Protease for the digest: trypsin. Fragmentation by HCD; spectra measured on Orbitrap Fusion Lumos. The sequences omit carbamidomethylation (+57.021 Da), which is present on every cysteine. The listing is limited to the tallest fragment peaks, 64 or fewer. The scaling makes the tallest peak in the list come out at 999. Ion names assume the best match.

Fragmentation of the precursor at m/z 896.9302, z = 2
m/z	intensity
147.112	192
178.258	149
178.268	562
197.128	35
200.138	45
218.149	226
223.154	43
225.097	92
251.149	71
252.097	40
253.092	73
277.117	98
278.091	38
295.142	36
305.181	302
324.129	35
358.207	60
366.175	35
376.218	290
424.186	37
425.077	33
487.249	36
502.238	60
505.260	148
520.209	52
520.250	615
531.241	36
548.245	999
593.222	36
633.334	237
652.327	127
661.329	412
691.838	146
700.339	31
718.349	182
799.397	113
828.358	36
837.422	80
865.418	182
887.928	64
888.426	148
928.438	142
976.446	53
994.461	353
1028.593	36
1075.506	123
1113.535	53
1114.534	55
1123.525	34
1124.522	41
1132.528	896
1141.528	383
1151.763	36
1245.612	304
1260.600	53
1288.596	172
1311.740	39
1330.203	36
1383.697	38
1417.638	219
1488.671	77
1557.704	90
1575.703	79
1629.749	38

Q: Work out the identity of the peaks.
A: 147.112 y1 +K, 218.149 y2 +A, 305.181 y3 +S, 376.218 y4 +A, 505.260 y5 +E, 652.327 y6 +F, 799.397 y7 +F, 928.438 y8 +E, 1075.506 y9 +F, 1132.528 y10 +G, 1245.612 y11 +L, 691.838 y12(2+) +H, 548.245 b5, 661.329 b6 +L, 718.349 b7 +G, 865.418 b8 +F, 994.461 b9 +E, 1141.528 b10 +F, 1288.596 b11 +F, 1417.638 b12 +E, 1488.671 b13 +A, 1575.703 b14 +S, 200.138 y2-18, 358.207 y4-18, 487.249 y5-18, 700.339 b7-18, 976.446 b9-18, 1123.525 b10-18, 1557.704 b14-18, 197.128 a2, 520.250 a5, 633.334 a6, 837.422 a8, 1113.535 a10, 1260.600 a11, 887.928 precursor-18(2+), 223.154 int. HL-28, 225.097 int. DH-28, 251.149 int. HL, 253.092 int. DH, 277.117 int. FE, 295.142 int. FF, 324.129 int. ADH, 366.175 int. DHL, 424.186 int. FEF, 1114.534 a10 isotope, 1124.522 b10-18 isotope

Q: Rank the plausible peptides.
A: (-17.03)-QLADHLGFEFFEASAK
Reliability: high, 99%

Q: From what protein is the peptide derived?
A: Ras-related protein Rab-3 (RAB3A, A0A0A0MWG2, Papio anubis), residues 152 to 167.

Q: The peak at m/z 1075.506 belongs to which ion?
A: m/z 1075.506 is identified as y9, representing the last 9 residues (FEFFEASAK), charge 1+.

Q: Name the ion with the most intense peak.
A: The identity of the m/z 548.245 peak is b5: the first 5 residues (QLADH), charge 1+.